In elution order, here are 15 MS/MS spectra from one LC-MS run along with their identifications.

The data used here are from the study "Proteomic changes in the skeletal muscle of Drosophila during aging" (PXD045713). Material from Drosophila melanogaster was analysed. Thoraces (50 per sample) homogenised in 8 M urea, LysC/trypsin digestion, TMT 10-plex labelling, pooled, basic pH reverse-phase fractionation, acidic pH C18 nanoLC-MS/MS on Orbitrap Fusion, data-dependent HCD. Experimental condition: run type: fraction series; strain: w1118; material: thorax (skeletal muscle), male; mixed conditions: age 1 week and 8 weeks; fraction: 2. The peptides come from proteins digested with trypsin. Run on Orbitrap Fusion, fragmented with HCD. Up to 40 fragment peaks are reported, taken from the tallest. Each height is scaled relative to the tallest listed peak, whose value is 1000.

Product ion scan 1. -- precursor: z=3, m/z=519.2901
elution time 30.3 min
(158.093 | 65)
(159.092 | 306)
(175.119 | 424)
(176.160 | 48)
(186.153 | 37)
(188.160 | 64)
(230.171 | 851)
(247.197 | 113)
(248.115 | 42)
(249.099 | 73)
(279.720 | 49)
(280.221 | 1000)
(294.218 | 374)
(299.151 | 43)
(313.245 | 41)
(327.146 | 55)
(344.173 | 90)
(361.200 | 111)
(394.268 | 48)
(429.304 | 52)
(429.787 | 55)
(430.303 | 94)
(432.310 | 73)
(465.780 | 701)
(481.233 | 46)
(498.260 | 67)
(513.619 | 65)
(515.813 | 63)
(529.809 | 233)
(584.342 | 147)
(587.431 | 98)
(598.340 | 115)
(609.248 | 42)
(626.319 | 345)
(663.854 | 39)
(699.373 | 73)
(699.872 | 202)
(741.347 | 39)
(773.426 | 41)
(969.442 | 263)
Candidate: (tmt)-K(tmt)PMDQHWR (secure)
Fragment ions:
ion	m/z
y1-NH3	158.093
imm(W)	159.092
y1	175.119
intact tag	230.171
b1^2	294.218
y2-NH3	344.173
y2	361.200
b4^2	465.780
y3-NH3	481.233
y3	498.260
parent-NH3^3	513.619
b5^2	529.809
b1	587.431
b6^2	598.340
internal-PMDQH	609.248
y4	626.319
y5	741.347
y7	969.442

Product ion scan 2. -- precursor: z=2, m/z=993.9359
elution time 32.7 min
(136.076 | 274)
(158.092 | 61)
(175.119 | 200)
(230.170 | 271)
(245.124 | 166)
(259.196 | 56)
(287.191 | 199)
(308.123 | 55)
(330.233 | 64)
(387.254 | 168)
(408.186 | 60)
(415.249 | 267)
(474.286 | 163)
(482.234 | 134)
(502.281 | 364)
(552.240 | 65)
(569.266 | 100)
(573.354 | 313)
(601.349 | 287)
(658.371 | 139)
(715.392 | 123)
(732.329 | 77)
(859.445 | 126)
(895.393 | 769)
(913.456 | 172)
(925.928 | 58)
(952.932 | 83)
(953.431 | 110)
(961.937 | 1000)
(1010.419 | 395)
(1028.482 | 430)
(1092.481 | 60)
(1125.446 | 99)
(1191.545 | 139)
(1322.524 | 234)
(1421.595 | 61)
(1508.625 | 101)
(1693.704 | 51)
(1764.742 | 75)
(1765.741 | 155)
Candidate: (tmt)-GQSVGGM(ox)DDYYSGYSR (secure)
Fragment ions:
ion	m/z
imm(Y)	136.076
y1-NH3	158.092
y1	175.119
intact tag	230.170
y2-NH3	245.124
a1	259.196
b1	287.191
internal-YSG	308.123
a2	387.254
y3-NH3	408.186
b2	415.249
a3	474.286
y4	482.234
b3	502.281
y5-NH3	552.240
y5	569.266
a4	573.354
b4	601.349
b5	658.371
b6	715.392
y6	732.329
y7	895.393
b8-CH4SO	913.456
parent-CH4SO^2	961.937
y8	1010.419
b9-CH4SO	1028.482
b9	1092.481
y9	1125.446
b10-CH4SO	1191.545
y12-CH4SO	1322.524
y13-CH4SO	1421.595
y14-CH4SO	1508.625

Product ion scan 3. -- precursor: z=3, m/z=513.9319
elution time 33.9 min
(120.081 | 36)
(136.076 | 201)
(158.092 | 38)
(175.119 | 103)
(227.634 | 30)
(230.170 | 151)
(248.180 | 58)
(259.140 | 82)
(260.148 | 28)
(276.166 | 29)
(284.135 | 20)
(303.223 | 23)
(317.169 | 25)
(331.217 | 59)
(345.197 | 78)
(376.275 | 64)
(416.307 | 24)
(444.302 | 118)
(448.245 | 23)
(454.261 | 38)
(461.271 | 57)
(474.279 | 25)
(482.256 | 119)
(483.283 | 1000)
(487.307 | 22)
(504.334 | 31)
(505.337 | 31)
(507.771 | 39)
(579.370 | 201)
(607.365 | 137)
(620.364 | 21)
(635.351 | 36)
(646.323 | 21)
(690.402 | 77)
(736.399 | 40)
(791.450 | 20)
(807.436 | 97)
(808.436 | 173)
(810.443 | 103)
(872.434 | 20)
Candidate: (tmt)-DHYEFDQK(tmt) (secure)
Fragment ions:
ion	m/z
imm(F)	120.081
imm(Y)	136.076
intact tag	230.170
b1	345.197
y1	376.275
a2	454.261
b2	482.256
y2-NH3	487.307
y2	504.334

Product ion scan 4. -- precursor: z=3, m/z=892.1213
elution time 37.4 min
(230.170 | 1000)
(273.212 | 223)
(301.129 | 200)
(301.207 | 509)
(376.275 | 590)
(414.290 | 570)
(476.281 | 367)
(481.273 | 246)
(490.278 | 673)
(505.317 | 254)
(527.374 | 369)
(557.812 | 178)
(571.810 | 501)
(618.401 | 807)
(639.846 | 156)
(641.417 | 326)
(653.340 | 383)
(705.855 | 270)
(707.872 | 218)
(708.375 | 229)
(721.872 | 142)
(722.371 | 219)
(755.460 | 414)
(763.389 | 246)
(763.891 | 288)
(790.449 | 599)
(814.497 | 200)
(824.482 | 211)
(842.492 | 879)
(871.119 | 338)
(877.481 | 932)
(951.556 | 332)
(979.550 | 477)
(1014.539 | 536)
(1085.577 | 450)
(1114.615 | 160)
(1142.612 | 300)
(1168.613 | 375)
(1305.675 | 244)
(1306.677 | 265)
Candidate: (tmt)-ALLNNSHYYHM(ox)AHSGDLEK(tmt) (secure)
Fragment ions:
ion	m/z
intact tag	230.170
a1	273.212
internal-HY	301.129
b1	301.207
y1	376.275
b2	414.290
b7-H2O^2	481.273
b7^2	490.278
y2	505.317
b3	527.374
b8^2	571.810
y3	618.401
b4	641.417
b9^2	653.340
b10^2	721.872
b10^2 M+1	722.371
b5	755.460
y5	790.449
a6	814.497
b6-H2O	824.482
b6	842.492
y6	877.481
a7	951.556
b7	979.550
y7	1014.539
y8	1085.577
a8	1114.615
b8	1142.612
y9-CH4SO	1168.613
b9	1305.675
b9 M+1	1306.677

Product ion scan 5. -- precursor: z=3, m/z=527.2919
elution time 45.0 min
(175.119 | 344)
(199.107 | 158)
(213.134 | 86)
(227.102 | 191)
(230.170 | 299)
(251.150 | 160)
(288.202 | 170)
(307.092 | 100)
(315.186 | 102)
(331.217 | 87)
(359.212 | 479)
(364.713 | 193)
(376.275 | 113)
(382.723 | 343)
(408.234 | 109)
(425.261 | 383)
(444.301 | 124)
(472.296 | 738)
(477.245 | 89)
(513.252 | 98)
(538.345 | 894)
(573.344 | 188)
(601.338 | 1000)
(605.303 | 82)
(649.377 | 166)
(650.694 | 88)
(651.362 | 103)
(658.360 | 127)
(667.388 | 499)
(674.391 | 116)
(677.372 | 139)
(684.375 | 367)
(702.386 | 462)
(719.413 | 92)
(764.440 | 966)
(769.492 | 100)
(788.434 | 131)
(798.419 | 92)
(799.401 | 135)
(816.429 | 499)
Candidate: (tmt)-ELETNPELHIR (secure)
Fragment ions:
ion	m/z
y1	175.119
internal-PE-CO	199.107
y3^2	213.134
internal-PE	227.102
intact tag	230.170
internal-LH	251.150
y2	288.202
a1	331.217
b1	359.212
y6^2	382.723
y3-NH3	408.234
y3	425.261
a2	444.301
b2	472.296
internal-PELH	477.245
y4	538.345
a3	573.344
b3	601.338
y5-H2O	649.377
y5	667.388
a4	674.391
b4-H2O	684.375
b4	702.386
y6	764.440
a5	788.434
b5-H2O	798.419
b5-NH3	799.401
b5	816.429

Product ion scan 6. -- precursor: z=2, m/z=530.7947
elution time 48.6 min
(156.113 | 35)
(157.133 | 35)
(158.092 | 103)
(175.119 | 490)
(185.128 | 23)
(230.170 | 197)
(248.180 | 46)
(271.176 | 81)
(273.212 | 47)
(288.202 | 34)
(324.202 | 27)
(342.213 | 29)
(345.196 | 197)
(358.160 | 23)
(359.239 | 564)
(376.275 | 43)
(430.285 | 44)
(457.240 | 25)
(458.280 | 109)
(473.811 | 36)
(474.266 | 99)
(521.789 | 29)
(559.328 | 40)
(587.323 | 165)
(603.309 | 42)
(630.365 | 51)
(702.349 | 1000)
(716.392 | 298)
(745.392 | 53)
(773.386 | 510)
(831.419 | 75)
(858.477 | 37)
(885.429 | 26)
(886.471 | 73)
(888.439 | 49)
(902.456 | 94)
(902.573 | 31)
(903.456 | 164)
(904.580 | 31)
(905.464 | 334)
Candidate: (tmt)-DLEDALR (secure)
Fragment ions:
ion	m/z
internal-AL-CO	157.133
y1-NH3	158.092
y1	175.119
internal-AL	185.128
intact tag	230.170
y2-NH3	271.176
y2	288.202
y3-NH3	342.213
b1	345.196
internal-LED	358.160
y3	359.239
a2	430.285
y4-NH3	457.240
b2	458.280
y4	474.266
parent-H2O^2	521.789
a3	559.328
b3	587.323
y5	603.309
b4	702.349
y6	716.392
a5	745.392
b5	773.386
a6	858.477
b6	886.471

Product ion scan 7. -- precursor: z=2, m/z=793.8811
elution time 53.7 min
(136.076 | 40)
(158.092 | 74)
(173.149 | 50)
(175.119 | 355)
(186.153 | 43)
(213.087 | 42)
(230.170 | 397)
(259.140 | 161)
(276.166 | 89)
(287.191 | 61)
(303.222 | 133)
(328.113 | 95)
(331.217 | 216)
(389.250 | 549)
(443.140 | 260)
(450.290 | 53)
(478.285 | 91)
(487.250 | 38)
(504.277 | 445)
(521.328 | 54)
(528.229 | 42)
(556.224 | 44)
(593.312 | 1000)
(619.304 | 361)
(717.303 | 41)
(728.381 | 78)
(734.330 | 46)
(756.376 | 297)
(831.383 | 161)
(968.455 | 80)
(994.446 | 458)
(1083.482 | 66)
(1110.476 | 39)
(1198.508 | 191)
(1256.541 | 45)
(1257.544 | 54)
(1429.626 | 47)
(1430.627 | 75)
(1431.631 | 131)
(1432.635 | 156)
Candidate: (tmt)-TFDYPDDDITR (secure)
Fragment ions:
ion	m/z
imm(Y)	136.076
y1-NH3	158.092
y1	175.119
internal-PD	213.087
intact tag	230.170
y2-NH3	259.140
y2	276.166
a1	303.222
internal-PDD	328.113
b1	331.217
y3	389.250
internal-PDDD	443.140
a2	450.290
b2	478.285
y4-NH3	487.250
y4	504.277
internal-PDDDI	556.224
b3	593.312
y5	619.304
y6-NH3	717.303
a4	728.381
y6	734.330
b4	756.376
y7	831.383
b6	968.455
y8	994.446
b7	1083.482
b8	1198.508
y10	1256.541
y10 M+1	1257.544

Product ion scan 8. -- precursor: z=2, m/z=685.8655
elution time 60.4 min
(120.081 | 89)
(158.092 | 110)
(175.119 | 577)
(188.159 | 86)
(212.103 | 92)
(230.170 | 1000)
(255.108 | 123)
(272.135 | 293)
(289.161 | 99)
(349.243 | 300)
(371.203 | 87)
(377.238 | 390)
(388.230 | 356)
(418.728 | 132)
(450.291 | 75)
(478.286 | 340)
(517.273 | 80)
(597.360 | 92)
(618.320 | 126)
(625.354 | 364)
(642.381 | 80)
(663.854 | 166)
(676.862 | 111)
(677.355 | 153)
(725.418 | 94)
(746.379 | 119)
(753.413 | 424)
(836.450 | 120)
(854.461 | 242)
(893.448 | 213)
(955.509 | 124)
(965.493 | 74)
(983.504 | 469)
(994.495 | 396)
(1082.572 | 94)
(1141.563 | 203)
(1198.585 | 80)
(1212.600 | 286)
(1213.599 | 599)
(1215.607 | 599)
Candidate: (tmt)-FTFQTEVNR (secure)
Fragment ions:
ion	m/z
imm(F)	120.081
y1-NH3	158.092
y1	175.119
intact tag	230.170
y2-NH3	272.135
y2	289.161
a1	349.243
y3-NH3	371.203
b1	377.238
y3	388.230
a2	450.291
b2	478.286
y4	517.273
a3	597.360
y5	618.320
b3	625.354
parent-H2O^2	676.862
parent-NH3^2	677.355
a4	725.418
y6	746.379
b4	753.413
b5-H2O	836.450
b5	854.461
y7	893.448
a6	955.509
b6-H2O	965.493
b6	983.504
y8	994.495
b7	1082.572

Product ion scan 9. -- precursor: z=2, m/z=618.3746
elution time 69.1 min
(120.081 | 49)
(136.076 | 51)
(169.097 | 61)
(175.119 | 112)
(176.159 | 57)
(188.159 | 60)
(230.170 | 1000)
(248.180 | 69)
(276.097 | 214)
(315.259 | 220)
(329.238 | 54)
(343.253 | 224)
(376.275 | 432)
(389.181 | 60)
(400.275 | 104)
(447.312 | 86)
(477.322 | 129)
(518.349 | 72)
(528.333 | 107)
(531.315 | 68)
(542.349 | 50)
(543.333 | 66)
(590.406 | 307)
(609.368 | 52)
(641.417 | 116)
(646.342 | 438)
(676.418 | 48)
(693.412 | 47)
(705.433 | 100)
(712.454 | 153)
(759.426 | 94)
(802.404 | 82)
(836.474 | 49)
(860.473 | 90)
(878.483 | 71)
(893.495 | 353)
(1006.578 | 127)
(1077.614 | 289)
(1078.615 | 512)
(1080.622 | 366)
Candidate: (tmt)-IGMDLTK(tmt) (secure)
Fragment ions:
ion	m/z
intact tag	230.170
a1	315.259
b1	343.253
y1	376.275
b2	400.275
y2	477.322
b3	531.315
y3	590.406
parent-H2O^2	609.368
b4	646.342
y4	705.433
b5	759.426
y5	836.474
b6	860.473
y6	893.495

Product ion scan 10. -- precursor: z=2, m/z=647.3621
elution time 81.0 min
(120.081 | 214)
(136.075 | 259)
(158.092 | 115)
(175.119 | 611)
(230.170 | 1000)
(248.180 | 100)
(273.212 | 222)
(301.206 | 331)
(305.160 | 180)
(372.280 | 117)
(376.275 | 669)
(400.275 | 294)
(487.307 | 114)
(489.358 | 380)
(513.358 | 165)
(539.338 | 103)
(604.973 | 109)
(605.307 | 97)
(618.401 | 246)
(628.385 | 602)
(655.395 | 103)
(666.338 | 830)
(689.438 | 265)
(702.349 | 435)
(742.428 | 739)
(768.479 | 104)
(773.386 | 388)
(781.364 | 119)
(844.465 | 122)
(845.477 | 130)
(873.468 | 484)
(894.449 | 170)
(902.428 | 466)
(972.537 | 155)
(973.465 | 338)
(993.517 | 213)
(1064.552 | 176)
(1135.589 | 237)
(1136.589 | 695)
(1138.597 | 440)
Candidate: (tmt)-AVIDNMVFR (secure)
Fragment ions:
ion	m/z
imm(F)	120.081
y1-NH3	158.092
y1	175.119
intact tag	230.170
a1	273.212
b1	301.206
y2-NH3	305.160
a2	372.280
b2	400.275
b3	513.358
b4	628.385
y5	666.338
b5	742.428
y6	781.364
a6	845.477
b6	873.468
y7	894.449
b7	972.537
y8	993.517

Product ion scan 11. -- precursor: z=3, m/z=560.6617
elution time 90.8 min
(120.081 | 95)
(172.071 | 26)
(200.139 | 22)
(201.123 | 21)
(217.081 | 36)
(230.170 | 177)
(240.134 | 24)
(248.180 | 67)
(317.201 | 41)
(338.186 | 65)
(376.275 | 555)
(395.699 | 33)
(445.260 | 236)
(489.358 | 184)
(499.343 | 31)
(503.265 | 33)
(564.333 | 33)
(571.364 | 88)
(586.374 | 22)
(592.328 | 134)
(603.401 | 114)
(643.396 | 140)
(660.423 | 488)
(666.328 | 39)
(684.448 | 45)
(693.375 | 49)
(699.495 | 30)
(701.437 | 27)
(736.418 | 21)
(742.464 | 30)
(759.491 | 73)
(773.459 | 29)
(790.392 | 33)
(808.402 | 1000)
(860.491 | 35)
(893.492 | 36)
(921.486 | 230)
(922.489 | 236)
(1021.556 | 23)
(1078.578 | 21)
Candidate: (tmt)-SQFTDLVGNIK(tmt) (secure)
Fragment ions:
ion	m/z
imm(F)	120.081
internal-GN	172.071
internal-TD	217.081
intact tag	230.170
b1	317.201
y1	376.275
b2	445.260
y2	489.358
a3	564.333
y3-NH3	586.374
b3	592.328
y3	603.401
y4-NH3	643.396
y4	660.423
b4	693.375
y5-NH3	742.464
y5	759.491
b5-H2O	790.392
b5	808.402
a6	893.492
b6	921.486
b6 M+1	922.489

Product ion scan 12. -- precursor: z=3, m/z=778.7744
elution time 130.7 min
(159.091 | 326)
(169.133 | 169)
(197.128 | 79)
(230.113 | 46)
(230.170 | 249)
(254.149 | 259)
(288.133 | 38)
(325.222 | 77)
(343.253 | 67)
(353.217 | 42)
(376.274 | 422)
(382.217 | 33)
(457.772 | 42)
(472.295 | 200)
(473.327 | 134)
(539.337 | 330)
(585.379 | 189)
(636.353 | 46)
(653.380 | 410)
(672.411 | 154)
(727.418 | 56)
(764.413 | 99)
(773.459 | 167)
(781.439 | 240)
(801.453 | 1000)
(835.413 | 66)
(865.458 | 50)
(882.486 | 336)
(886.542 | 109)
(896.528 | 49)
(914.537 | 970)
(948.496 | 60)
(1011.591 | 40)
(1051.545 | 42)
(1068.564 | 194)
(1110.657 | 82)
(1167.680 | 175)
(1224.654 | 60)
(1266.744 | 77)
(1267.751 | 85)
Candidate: (tmt)-LEISELPVGVWTQNYK(tmt) (secure)
Fragment ions:
ion	m/z
imm(W)	159.091
internal-PV-CO	169.133
internal-PV	197.128
internal-TQ	230.113
intact tag	230.170
internal-PVG	254.149
internal-WT	288.133
b1	343.253
internal-PVGV	353.217
y1	376.274
b2	472.295
y2	539.337
b3	585.379
y3-NH3	636.353
y3	653.380
b4	672.411
y4-NH3	764.413
a5	773.459
y4	781.439
b5	801.453
y5-NH3	865.458
y5	882.486
a6	886.542
b6-H2O	896.528
b6	914.537
b7	1011.591
y6-NH3	1051.545
y6	1068.564
b8	1110.657
b9	1167.680
y8	1224.654
b10	1266.744
b10 M+1	1267.751

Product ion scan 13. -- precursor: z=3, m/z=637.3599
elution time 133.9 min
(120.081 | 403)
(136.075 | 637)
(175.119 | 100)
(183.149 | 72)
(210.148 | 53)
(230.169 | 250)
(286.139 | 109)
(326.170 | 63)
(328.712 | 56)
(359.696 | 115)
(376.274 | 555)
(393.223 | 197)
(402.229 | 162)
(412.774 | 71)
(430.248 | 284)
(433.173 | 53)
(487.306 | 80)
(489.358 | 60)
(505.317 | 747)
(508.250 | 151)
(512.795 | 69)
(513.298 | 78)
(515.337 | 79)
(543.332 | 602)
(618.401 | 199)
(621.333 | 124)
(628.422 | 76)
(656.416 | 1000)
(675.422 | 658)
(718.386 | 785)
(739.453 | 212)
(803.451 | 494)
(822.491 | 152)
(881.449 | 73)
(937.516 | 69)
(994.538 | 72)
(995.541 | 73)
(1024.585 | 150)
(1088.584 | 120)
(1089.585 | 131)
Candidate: (tmt)-AELLM(ox)LGDFGLEK(tmt) (secure)
Fragment ions:
ion	m/z
imm(F)	120.081
intact tag	230.169
internal-LGD	286.139
y1	376.274
b2	430.248
internal-M(ox)LGD	433.173
y2-H2O	487.306
y2	505.317
a3	515.337
b3	543.332
y3	618.401
a4	628.422
b4	656.416
y4	675.422
b5-CH4SO	739.453
b5	803.451
y5	822.491
y6	937.516
y7	994.538
y7 M+1	995.541
b8-CH4SO	1024.585
b8	1088.584
b8 M+1	1089.585

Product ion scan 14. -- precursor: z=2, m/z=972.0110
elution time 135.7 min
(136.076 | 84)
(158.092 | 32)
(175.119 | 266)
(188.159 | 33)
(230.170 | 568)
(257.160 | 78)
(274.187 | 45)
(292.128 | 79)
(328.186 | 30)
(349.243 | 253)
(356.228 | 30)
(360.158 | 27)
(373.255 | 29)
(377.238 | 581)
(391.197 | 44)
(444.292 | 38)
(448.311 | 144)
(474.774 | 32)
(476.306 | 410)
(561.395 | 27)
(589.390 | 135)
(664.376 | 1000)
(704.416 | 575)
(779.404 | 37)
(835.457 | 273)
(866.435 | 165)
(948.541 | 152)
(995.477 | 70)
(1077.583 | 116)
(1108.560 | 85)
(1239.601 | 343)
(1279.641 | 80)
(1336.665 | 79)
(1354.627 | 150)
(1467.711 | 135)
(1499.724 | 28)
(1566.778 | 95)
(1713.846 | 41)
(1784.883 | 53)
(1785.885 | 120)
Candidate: (tmt)-FVIDMLESDGYAVVR (secure)
Fragment ions:
ion	m/z
imm(Y)	136.076
y1-NH3	158.092
y1	175.119
intact tag	230.170
y2-NH3	257.160
y2	274.187
internal-GYA	292.128
internal-VID	328.186
a1	349.243
y3-NH3	356.228
internal-IDM	360.158
y3	373.255
b1	377.238
internal-GYAV	391.197
y4	444.292
a2	448.311
b2	476.306
a3	561.395
b3	589.390
y6	664.376
b4	704.416
y7	779.404
b5	835.457
y8	866.435
b6	948.541
y9	995.477
b7	1077.583
y10	1108.560
y11	1239.601
b9	1279.641
b10	1336.665
y12	1354.627
y13	1467.711
b11	1499.724
y14	1566.778

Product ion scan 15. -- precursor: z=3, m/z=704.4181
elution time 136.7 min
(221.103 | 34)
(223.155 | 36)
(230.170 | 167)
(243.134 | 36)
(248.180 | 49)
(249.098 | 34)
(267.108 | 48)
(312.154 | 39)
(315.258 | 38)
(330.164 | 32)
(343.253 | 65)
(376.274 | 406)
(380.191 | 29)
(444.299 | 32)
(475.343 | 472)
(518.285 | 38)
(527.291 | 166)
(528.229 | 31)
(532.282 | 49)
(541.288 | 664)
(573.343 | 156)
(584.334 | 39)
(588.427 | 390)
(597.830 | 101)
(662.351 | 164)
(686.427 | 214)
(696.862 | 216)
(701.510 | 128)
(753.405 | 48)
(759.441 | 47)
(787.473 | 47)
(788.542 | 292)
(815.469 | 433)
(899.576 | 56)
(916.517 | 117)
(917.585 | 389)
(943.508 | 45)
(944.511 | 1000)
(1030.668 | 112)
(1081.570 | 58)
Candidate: (tmt)-ITELEEHIESLIVK(tmt) (secure)
Fragment ions:
ion	m/z
intact tag	230.170
internal-EL	243.134
internal-EH-H2O	249.098
internal-EH	267.108
internal-IES-H2O	312.154
a1	315.258
internal-IES	330.164
b1	343.253
y1	376.274
internal-EHI	380.191
b2	444.299
y2	475.343
b7-H2O^2	532.282
b7^2	541.288
b3	573.343
y3	588.427
b8^2	597.830
b9^2	662.351
b4	686.427
b10-H2O^2	696.862
y4	701.510
b11-H2O^2	753.405
a5	787.473
y5	788.542
b5	815.469
y6-H2O	899.576
a6	916.517
y6	917.585
b6	944.511
y7	1030.668
b7	1081.570